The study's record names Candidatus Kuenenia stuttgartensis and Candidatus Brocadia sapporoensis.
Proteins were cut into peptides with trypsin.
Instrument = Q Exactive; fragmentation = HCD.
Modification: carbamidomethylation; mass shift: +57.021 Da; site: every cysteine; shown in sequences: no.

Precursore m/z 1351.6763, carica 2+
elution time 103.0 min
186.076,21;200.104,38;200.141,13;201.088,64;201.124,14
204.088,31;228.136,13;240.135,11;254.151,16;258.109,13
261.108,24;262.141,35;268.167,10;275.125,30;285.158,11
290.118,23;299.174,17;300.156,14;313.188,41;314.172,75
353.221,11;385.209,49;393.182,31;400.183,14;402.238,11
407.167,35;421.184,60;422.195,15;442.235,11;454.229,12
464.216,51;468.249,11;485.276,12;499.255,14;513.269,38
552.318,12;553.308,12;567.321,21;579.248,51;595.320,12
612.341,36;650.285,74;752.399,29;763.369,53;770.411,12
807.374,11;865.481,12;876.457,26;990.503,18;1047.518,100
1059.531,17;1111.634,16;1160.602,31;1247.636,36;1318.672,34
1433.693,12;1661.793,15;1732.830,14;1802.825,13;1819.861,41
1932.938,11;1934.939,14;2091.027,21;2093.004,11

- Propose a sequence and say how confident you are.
    AEIAQVGTISANNDASIGNLLADAMDK | 99%

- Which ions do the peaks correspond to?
  200.10 -> internal AQ, 200.14 -> internal QV-CO, 201.09 -> b2+, 201.12 -> internal IS, 228.14 -> internal QV, 258.11 -> internal ADA, 262.14 -> y2+, 285.16 -> internal QVG, 299.17 -> internal AQV, 300.16 -> internal LAD, 313.19 -> internal IAQ, 314.17 -> b3+, 385.21 -> b4+, 393.18 -> y3+, 442.24 -> internal EIAQ, 464.22 -> y4+, 485.28 -> a5+, 513.27 -> b5+, 579.25 -> y5+, 595.32 -> b6-NH3+, 612.34 -> b6+, 650.29 -> y6+, 752.40 -> b8-H2O+, 763.37 -> y7+, 770.41 -> b8+, 865.48 -> b9-H2O+, 876.46 -> y8+, 990.50 -> y9+, 1047.52 -> y10+, 1160.60 -> y11+, 1247.64 -> y12+, 1318.67 -> y13+, 1433.69 -> y14+, 1661.79 -> y16+, 1732.83 -> y17+, 1802.83 -> y18-NH3+, 1819.86 -> y18+, 1932.94 -> y19+, 2091.03 -> y21+

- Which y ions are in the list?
  y2, y3, y4, y5, y6, y7, y8, y9, y10, y11, y12, y13, y14, y16, y17, y18, y19 and y21.